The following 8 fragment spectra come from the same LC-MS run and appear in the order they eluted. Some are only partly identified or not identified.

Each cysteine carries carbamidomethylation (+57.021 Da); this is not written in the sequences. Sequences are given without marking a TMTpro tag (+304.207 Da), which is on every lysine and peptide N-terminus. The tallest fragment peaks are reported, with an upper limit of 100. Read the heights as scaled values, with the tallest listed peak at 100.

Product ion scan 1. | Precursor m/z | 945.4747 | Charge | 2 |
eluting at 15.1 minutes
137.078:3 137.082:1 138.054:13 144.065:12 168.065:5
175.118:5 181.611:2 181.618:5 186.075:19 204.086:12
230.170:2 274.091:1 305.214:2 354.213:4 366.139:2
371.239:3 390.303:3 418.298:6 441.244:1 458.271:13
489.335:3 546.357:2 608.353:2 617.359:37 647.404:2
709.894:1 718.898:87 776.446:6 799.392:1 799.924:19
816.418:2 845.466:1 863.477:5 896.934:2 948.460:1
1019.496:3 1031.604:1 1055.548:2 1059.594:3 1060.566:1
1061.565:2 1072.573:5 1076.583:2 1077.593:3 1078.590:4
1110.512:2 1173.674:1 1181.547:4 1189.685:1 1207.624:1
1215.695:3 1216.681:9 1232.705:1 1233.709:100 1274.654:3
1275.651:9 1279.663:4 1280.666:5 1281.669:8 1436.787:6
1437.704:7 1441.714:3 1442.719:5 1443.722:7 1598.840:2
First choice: LAGTESPVREEPGED
Assignment confidence: likely, 80%
Fragment annotation: 418.298 b1 | 776.446 b5 | 863.477 b6 | 390.303 a1 | 489.335 b2 | 1059.594 b8 | 1215.695 b9 | 608.353 b9²⁺ | 305.214 whole tag | 546.357 b3 | 647.404 b4 | 845.466 b6-H2O | 1031.604 a8

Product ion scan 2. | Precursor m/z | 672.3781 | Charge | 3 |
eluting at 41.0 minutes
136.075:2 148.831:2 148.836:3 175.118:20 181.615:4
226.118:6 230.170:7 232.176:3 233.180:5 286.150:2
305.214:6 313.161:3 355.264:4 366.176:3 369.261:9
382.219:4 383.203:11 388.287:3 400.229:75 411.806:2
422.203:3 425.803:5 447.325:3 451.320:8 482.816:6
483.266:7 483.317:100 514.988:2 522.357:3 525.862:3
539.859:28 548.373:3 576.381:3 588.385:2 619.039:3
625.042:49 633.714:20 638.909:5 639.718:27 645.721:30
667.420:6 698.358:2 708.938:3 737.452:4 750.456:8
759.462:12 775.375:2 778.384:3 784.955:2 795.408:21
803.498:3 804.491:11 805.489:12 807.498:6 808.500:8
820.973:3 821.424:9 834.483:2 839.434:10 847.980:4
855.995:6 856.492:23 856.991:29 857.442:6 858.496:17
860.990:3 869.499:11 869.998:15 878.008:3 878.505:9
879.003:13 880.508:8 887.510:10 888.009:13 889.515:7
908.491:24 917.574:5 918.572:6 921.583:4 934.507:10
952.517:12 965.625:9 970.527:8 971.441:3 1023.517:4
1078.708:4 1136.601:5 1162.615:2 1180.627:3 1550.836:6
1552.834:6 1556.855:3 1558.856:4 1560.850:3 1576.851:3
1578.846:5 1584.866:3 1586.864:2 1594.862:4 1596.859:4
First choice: KLDIPTGTT(ph)PQR
Assignment confidence: very likely, 90%
Alternatives: KLDIPTGT(ph)TPQR (long shot, 5%)
Modified residues: phosphorylation on T9
Monoisotopic mass: 2014.1109 Da
Explained intensity: 39%
Backbone bonds with an ion: 9 of 11
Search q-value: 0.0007
Taxon: Homo sapiens
Termini: one end was not made by the enzyme
Fragment annotation for the leading candidate: 483.317 b3²⁺ | 400.229 y3 | 539.859 b4²⁺ | 639.718 p-H3PO4³⁺ | 175.118 y1 | 759.462 b9-H3PO4²⁺ | 952.517 y9-H3PO4 | 383.203 y3-NH3 | 839.434 y8-H3PO4 | 369.261 b1²⁺ | 965.625 b3 | 483.266 y4-H3PO4 | 226.118 PQ internal | 667.420 b7²⁺ | 305.214 whole tag | 638.909 b6²⁺ | 425.803 b2²⁺ | 382.219 y3-H2O | 1078.708 b4 | 708.938 b8-H2O²⁺ | 1180.627 y11-H3PO4 | 286.150 y2-NH3 | 588.385 b5²⁺

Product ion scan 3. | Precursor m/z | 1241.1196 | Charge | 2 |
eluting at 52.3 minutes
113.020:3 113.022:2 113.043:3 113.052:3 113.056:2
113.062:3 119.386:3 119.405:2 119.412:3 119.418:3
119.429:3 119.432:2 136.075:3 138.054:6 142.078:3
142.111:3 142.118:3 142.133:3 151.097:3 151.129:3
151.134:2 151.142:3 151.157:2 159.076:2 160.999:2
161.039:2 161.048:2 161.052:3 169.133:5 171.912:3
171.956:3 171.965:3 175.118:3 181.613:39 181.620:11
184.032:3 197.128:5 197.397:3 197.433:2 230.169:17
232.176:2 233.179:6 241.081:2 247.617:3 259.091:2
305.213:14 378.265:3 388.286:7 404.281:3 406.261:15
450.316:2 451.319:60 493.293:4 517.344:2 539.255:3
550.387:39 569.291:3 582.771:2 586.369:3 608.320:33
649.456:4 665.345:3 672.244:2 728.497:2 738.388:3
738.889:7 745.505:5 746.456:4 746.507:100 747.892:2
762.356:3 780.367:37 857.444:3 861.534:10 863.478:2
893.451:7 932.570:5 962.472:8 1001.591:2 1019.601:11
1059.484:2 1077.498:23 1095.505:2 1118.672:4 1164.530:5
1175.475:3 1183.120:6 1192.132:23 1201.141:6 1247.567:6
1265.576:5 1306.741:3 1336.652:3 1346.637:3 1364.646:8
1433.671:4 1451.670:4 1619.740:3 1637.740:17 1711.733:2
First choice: TSN(deam)GDLS(ph)DSTVSADPVVK
Assignment confidence: very likely, 90%
Modified residues: deamidation on N3 and phosphorylation on S7
Monoisotopic mass: 2480.2180 Da
Explained intensity: 64%
Backbone bonds with an ion: 15 of 17
Taxon: Homo sapiens
Fragment annotation: 746.507 y4 | 451.319 y1 | 550.387 y2 | 780.367 b5 | 608.320 b3 | 1192.132 p-H3PO4²⁺ | 1077.498 b8-H3PO4 | 1637.740 b14-H3PO4 | 406.261 b1 | 305.213 whole tag | 1019.601 y7 | 861.534 y5 | 962.472 b7-H3PO4 | 1364.646 b11-H3PO4 | 893.451 b6 | 1265.576 b10-H3PO4 | 932.570 y6 | 1164.530 b9-H3PO4 | 169.133 PV-CO internal | 197.128 PV internal | 1118.672 y8 | 1451.670 b12-H3PO4 | 649.456 y3 | 493.293 b2 | 762.356 b5-H2O | 1306.741 y10 | 665.345 b4 | 378.265 a1 | 1175.475 b8 | 1001.591 y7-H2O | 728.497 y4-H2O | 159.076 SA internal

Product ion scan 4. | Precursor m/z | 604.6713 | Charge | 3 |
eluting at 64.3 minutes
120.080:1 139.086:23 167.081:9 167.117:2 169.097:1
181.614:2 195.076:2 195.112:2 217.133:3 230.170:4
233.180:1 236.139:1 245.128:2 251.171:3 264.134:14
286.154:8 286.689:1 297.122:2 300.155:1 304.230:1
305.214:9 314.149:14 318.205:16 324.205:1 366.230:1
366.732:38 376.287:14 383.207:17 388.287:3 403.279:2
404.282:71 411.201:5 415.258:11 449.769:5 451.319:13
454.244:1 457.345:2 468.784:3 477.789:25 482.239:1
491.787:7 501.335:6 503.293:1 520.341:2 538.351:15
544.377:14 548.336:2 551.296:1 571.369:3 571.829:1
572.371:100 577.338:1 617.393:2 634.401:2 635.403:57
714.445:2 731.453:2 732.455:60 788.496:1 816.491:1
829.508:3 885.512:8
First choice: VPAPFS(ph)PPPSK
Assignment confidence: near certain, 99%
Modified residues: phosphorylation on S6
Monoisotopic mass: 1810.9880 Da
Explained intensity: 73%
Backbone bonds with an ion: 9 of 10
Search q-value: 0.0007
Taxon: Homo sapiens
Fragment annotation: 572.371 b3 | 404.282 b1 | 732.455 y4 | 635.403 y3 | 366.732 y4²⁺ | 318.205 y3²⁺ | 538.351 y2 | 544.377 a3 | 376.287 a1 | 451.319 y1 | 415.258 y5²⁺ | 305.214 whole tag | 885.512 b6-H3PO4 | 501.335 b2 | 449.769 y6-H3PO4²⁺ | 829.508 y5 | 217.133 PF-CO internal | 245.128 PF internal | 520.341 y2-H2O | 195.112 PP internal | 714.445 y4-H2O | 167.117 PP-CO internal | 617.393 y3-H2O | 120.080 immonium F | 788.496 a5 | 816.491 b5 | 169.097 PA internal | 571.829 y8-H3PO4²⁺

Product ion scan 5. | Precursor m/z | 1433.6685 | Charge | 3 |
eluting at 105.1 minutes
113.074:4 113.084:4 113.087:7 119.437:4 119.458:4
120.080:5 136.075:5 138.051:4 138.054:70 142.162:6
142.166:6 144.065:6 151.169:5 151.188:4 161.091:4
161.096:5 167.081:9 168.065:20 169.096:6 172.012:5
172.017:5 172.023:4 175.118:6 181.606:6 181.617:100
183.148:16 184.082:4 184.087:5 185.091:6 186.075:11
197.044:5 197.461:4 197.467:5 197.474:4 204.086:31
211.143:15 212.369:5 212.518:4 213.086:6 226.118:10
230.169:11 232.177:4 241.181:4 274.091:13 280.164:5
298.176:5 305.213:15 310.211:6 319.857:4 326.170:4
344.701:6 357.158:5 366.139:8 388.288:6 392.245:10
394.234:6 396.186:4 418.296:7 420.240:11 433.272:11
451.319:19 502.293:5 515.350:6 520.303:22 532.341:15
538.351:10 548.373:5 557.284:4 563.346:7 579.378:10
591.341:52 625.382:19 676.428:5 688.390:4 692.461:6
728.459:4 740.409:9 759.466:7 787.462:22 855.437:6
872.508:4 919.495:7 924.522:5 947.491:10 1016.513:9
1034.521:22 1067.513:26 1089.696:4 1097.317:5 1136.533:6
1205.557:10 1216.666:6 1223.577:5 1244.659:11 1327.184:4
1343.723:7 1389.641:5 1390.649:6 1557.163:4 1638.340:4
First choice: SQAPVCSPLVFSDPLMGPASASSSNPSSS(ph)PDDDSSK with an M+2 precursor
Assignment confidence: very likely, 95%
Modified residues: phosphorylation on S29
Monoisotopic mass: 4295.9737 Da
Explained intensity: 37%
Backbone bonds with an ion: 15 of 35
Taxon: Homo sapiens
Fragment annotation: 591.341 b3 | 1067.513 y7 | 1034.521 b7 | 787.462 b5 | 520.303 b2 | 451.319 y1 | 625.382 y3 | 305.213 whole tag | 1244.659 b9 | 538.351 y2 | 1205.557 y22-H3PO4²⁺ | 947.491 b6 | 392.245 b1 | 226.118 GPA internal | 1016.513 b7-H2O | 740.409 y4 | 759.466 a5 | 1343.723 b10 | 563.346 a3 | 919.495 a6 | 855.437 y5 | 310.211 PLV internal | 1136.533 y8-H3PO4 | 1216.666 a9 | 357.158 PVC internal | 1223.577 y9-H3PO4 | 502.293 b2-H2O | 298.176 SPL internal | 280.164 SPL-H2O internal | 120.080 immonium F | 688.390 b4 | 326.170 DPL internal

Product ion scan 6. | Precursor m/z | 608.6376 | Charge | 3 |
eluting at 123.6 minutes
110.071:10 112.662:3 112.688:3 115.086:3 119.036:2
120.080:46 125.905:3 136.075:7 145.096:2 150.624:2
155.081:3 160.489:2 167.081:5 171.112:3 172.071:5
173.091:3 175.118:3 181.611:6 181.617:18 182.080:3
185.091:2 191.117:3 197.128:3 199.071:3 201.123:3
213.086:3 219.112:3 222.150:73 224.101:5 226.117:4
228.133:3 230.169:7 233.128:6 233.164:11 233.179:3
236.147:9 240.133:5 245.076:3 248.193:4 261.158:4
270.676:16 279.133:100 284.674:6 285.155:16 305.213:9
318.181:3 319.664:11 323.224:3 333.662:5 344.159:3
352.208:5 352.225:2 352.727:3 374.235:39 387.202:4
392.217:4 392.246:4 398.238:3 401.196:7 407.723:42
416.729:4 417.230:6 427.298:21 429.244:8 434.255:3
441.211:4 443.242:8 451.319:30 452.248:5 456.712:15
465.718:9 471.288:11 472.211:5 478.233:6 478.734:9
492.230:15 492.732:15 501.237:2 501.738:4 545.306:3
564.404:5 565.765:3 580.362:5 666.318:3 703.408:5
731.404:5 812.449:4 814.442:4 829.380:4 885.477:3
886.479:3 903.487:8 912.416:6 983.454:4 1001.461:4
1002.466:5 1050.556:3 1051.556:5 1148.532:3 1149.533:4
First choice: S(ph)PPYTAFLGNLPY
Assignment confidence: near certain, 99%
Modified residues: phosphorylation on S1
Monoisotopic mass: 1822.8867 Da
Explained intensity: 30%
Backbone bonds with an ion: 8 of 12
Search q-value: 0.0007
Taxon: Homo sapiens
Termini: one end was not made by the enzyme
Fragment annotation: 279.133 y2 | 120.080 immonium F | 285.155 LGN internal | 471.288 b2-H3PO4 | 305.213 whole tag | 903.487 b6-H3PO4 | 136.075 immonium Y | 912.416 b5-H2O | 472.211 b1 | 731.404 b4-H3PO4 | 1002.466 b6 iso1 | 829.380 b4 | 983.454 b6-H2O | 1001.461 b6 | 392.217 y3 | 1149.533 b7 iso1 | 666.318 b3 | 1050.556 b7-H3PO4 | 1148.532 b7 | 318.181 FLG internal | 398.238 LGNL internal | 182.080 y1

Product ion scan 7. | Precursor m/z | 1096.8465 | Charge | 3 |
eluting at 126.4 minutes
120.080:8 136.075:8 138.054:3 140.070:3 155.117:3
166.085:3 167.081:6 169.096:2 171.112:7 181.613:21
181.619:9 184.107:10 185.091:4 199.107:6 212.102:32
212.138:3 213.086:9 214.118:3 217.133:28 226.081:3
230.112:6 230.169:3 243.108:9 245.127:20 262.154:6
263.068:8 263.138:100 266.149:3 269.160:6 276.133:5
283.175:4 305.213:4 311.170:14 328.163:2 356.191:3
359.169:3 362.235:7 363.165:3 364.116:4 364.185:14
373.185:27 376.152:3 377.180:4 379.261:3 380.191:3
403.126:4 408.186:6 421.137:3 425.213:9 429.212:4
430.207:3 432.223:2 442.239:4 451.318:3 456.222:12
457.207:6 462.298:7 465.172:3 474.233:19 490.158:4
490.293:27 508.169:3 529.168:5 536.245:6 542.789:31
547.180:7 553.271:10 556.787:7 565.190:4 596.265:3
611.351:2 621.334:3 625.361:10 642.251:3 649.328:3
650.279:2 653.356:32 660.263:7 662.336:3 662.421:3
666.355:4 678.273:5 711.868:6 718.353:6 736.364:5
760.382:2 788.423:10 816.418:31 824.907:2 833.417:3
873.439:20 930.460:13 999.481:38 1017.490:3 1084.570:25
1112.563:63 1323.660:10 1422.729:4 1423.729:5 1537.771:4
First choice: GQYYGGS(ph)LPNVNQIGSGTM(ox)DLPFQTPF
Assignment confidence: near certain, 99%
Modified residues: phosphorylation on S7 and oxidation on M19
Monoisotopic mass: 3287.5171 Da
Explained intensity: 68%
Backbone bonds with an ion: 10 of 26
Taxon: Homo sapiens
Termini: one end was not made by the enzyme
Fragment annotation: 263.138 y2 | 1112.563 b8-H3PO4 | 999.481 b7-H3PO4 | 653.356 b3 | 212.102 PN internal | 816.418 b4 | 373.185 PFQ internal | 490.293 b2 | 245.127 y2-H2O | 873.439 b5 | 474.233 y4-H2O | 364.185 y3 | 311.170 PNV internal | 930.460 b6 | 456.222 NVNQ internal | 625.361 a3 | 184.107 PN-CO internal | 553.271 PNVNQ internal | 1323.660 b10-H3PO4 | 788.423 a4 | 425.213 PNVN internal | 243.108 NQ internal | 120.080 immonium F | 263.068 M(ox)D internal | 136.075 immonium Y | 462.298 a2 | 171.112 IG internal | 362.235 b1 | 718.353 y6-H2O | 230.112 QT internal | 199.107 TP internal | 1423.729 b11-H3PO4 iso1 | 276.133 FQ internal | 736.364 y6 | 364.116 TM(ox)D internal | 1422.729 b11-H3PO4 | 305.213 whole tag | 666.355 PNVNQI internal | 377.180 FQT internal | 421.137 GTM(ox)D internal | 356.191 NQI internal | 376.152 M(ox)DL internal | 359.169 FQT-H2O internal | 166.085 y1 | 214.118 NV internal | 328.163 NVN internal

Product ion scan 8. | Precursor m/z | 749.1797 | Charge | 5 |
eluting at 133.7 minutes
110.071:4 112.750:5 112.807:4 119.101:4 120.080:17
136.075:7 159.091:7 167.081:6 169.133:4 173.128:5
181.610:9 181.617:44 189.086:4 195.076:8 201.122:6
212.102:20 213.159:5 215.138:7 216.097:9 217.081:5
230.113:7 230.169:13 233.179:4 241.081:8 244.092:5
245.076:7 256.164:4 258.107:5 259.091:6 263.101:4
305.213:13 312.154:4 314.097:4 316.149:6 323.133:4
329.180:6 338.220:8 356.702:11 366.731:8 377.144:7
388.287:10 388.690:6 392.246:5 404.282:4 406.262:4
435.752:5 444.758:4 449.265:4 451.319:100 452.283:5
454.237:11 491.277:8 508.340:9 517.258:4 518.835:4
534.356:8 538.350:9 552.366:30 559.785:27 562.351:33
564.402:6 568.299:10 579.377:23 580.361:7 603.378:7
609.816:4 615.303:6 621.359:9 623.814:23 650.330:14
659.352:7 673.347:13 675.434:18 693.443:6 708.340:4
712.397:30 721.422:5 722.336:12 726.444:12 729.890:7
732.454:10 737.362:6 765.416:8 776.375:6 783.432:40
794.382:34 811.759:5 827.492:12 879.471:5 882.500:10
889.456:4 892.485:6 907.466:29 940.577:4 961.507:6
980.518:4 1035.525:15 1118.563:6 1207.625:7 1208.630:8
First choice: TEDSGLQT(ph)QVIAAATQCALSTSQLVACTK with an M+1 precursor
Assignment confidence: likely, 70%
Alternatives: TEDSGLQT(ph)QVIAAATQCALSTSQ(deam)LVACTK (long shot, 10%); TEDSGLQT(ph)QVIAAATQ(deam)CALSTSQLVACTK (long shot, 10%)
Taxon: Homo sapiens
Fragment annotation for the leading candidate: 451.319 y1 | 783.432 y4 | 794.382 b5 | 552.366 y2 | 712.397 y3 | 907.466 b6 | 1035.525 b7 | 650.330 b3 | 305.213 whole tag | 356.702 y3²⁺ | 882.500 y5 | 765.416 y4-H2O | 534.356 y2-H2O | 737.362 b4 | 329.180 SQL internal | 1118.563 b8-H3PO4 | 776.375 b5-H2O | 879.471 a6 | 889.456 b6-H2O | 256.164 IAA internal | 406.262 b1

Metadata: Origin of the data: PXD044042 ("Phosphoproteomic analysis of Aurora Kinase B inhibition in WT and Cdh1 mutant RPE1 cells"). The sample under study is from Homo sapiens. Urea lysis, reduction/alkylation, LysC/trypsin digestion, TMT16 labelling, pooling, Fe-NTA phosphopeptide enrichment, StageTip desalting; hrMS2 on Orbitrap Eclipse (flow-through fractionated by basic reverse phase for RTS-SPS-MS3). Sample details: strain: RPE1; material: cells; tmt mix: wild type and Cdh1 mutant, barasertib and untreated. Protease for the digest: trypsin. Recorded with HCD fragmentation (instrument: Orbitrap Eclipse).